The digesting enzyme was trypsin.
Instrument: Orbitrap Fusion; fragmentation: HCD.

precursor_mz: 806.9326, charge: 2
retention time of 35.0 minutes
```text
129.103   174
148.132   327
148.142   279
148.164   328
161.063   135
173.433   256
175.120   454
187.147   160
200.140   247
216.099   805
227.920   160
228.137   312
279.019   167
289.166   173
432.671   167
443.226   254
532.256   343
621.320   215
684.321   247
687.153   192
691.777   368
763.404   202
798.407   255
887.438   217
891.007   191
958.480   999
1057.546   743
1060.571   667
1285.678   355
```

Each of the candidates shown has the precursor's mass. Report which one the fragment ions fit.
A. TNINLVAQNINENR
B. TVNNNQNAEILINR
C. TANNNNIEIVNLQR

Best fit: A
Compare the matched b and y ions: 8 for A, 2 for B and 1 for C.

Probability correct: 99%
Identified fragments:
  175.12 y1
  200.14 int NI-CO
  216.10 b2
  228.14 int NI
  289.17 y2
  443.23 b4
  532.26 y4
  798.41 precursor-NH3^2
  887.44 y7
  958.48 y8
  1057.55 y9